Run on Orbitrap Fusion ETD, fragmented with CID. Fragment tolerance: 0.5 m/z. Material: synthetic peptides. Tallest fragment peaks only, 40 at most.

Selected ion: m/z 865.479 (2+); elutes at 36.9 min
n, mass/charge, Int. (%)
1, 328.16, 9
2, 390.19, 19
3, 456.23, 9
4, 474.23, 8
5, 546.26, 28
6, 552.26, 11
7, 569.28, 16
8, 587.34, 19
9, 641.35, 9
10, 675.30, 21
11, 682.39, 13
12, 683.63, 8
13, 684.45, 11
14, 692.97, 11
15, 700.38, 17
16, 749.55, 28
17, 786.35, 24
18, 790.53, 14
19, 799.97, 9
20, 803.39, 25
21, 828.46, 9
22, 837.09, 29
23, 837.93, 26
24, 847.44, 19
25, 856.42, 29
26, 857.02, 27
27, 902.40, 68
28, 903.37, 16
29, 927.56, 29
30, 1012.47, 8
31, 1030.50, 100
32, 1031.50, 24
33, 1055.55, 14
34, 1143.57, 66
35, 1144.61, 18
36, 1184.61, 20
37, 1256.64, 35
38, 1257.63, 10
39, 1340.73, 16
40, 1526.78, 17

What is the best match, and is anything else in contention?
MTLQLIKVQEGVGEGK
ID confidence: 0.99

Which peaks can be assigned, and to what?
1030.50 [y10], 902.40 [y9], 1143.57 [y11], 1256.64 [y12], 856.42 [p-H2O 2+], 927.56 [b8], 749.55 [y14 2+], 546.26 [y6], 803.39 [y8], 1031.50 [y10 isotope], 786.35 [y8-NH3], 675.30 [y7], 1184.61 [b10], 390.19 [y4], 587.34 [b5], 1144.61 [y11 isotope], 700.38 [b6], 1526.78 [b14], 903.37 [y9 isotope], 569.28 [b5-H2O], 1340.73 [b12], 1055.55 [b9], 682.39 [b6-H2O], 692.97 [y13 2+], 1257.63 [y12 isotope], 828.46 [b7], 799.97 [y15 2+], 456.23 [b4-H2O], 328.16 [b3-H2O], 474.23 [b4], 1012.47 [y10-H2O]

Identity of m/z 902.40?
Peak m/z 902.40 -> y9: the last 9 residues (VQEGVGEGK), charge 1+.

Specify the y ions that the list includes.
y4, y6, y7, y8, y9, y10, y11, y12, y13, y14 and y15.

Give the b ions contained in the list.
b4, b5, b6, b7, b8, b9, b10, b12 and b14.